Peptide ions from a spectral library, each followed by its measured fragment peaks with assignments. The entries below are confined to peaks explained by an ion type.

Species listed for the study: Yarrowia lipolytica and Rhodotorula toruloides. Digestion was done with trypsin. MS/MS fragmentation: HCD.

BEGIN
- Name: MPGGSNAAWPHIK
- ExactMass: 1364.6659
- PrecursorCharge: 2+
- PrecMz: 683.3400
m/e,INTENSITY,label
110.070,7.6,imm H
129.101,4.3,y1-H2O
147.112,8.4,y1
159.091,3.2,imm W
201.105,9.6,a2
207.123,3.1,int PH-CO
212.103,5.1,int PGG
229.099,4.7,b2
235.118,11.7,int PH
251.150,3.5,int HI
260.197,13.7,y2
286.122,4.9,b3
299.135,5.9,int PGGS
397.256,8.8,y3
484.212,4.6,int PGGSNA
494.309,58.0,y4
553.746,18.7,b11++
608.819,3.8,y12-H2O++
609.322,4.7,y12-H2O++ M+1
610.291,9.4,b12++
615.259,4.5,b7
617.821,100.0,y12++
674.334,16.1,precursor-H2O++
680.391,14.9,y5
751.424,16.2,y6
822.467,8.9,y7
872.369,10.6,b9
936.506,9.8,y8
1023.530,6.2,y9
1080.554,11.0,y10
1106.478,5.6,b11
1137.581,33.5,y11
1234.633,16.3,y12
END
Confidence: 99%